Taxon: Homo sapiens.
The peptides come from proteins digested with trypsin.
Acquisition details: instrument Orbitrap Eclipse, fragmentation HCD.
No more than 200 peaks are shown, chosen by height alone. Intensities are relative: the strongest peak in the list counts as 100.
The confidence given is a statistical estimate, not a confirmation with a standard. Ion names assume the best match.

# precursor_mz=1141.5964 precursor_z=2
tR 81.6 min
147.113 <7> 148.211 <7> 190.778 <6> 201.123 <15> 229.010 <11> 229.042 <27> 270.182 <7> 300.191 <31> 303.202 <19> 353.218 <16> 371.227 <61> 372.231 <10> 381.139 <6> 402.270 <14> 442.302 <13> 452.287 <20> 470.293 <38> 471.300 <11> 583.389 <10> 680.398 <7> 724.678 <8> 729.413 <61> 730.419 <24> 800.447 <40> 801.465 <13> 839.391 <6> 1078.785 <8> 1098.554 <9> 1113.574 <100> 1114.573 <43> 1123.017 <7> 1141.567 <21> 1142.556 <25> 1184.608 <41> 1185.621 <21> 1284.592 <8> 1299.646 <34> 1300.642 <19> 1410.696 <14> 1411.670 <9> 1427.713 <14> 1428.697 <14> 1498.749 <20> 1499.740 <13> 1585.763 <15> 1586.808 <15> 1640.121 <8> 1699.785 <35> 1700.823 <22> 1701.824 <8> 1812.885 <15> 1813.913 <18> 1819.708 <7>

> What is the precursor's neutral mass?
The value is 2281.178 Da, the product of (m/z − 1.00728) and 2.

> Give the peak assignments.
147.113 → y1
201.123 → b2
270.182 → int VAV
300.191 → b3
303.202 → y3
353.218 → b4-H2O
371.227 → b4
372.231 → b4 isotope
402.270 → y4
442.302 → a5
452.287 → b5-H2O
470.293 → b5
471.300 → b5 isotope
583.389 → b6
680.398 → b7-NH3
729.413 → y7
730.419 → y7 isotope
800.447 → y8
1113.574 → y11
1114.573 → y11 isotope
1184.608 → y12
1185.621 → y12 isotope
1299.646 → y13
1300.642 → y13 isotope
1427.713 → y14
1498.749 → y15
1499.740 → y15 isotope
1585.763 → y16
1699.785 → y17
1812.885 → y18

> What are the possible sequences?
SLVAVINSAQDAPSEAPTEVGVK, high

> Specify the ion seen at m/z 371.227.
m/z 371.227 is identified as b4, representing the first 4 residues (SLVA), charge 1+.